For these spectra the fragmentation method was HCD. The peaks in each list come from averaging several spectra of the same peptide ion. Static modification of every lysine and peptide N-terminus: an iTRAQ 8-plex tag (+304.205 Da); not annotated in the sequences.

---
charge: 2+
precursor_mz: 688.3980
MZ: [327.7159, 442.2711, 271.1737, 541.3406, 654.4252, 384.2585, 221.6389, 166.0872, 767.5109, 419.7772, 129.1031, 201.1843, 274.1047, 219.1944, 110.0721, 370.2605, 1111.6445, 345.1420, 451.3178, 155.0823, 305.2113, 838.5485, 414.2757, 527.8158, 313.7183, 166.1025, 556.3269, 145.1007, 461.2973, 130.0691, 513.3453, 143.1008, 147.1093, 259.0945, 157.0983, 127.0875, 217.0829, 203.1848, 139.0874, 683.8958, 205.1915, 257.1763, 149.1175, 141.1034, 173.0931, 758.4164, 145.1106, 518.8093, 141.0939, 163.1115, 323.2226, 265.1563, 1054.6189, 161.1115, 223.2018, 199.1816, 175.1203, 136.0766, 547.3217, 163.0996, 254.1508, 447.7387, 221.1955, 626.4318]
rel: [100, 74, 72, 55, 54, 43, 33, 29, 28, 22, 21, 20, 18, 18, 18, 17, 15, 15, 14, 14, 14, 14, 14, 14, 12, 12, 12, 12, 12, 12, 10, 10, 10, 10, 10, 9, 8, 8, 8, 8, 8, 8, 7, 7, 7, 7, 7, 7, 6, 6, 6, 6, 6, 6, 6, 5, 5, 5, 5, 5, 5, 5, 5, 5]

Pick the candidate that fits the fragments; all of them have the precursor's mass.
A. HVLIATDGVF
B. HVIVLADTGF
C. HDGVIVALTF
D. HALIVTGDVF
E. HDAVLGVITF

It is A, HVLIATDGVF. Matched fragment ions of the b and y series: 12 for A, 4 for B, 2 for C, 7 for D and 2 for E.

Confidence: secure, 99%
Peak annotations:
m/z 442.27: b_1
m/z 541.34: b_2
m/z 654.43: b_3
m/z 166.09: y_1
m/z 767.51: b_4
m/z 419.78: b_5^2+
m/z 274.10: int(TDG)
m/z 110.07: immonium H
m/z 1111.64: b_8
m/z 345.14: int(ATDG)
m/z 305.21: intact tag
m/z 838.55: b_5
m/z 414.28: a_1
m/z 527.82: b_7^2+
m/z 556.33: b_8^2+
m/z 461.30: b_6-H2O^2+
m/z 513.35: a_2
m/z 518.81: b_7-H2O^2+
m/z 265.16: y_2
m/z 1054.62: b_7
m/z 547.32: b_8-H2O^2+
m/z 626.43: a_3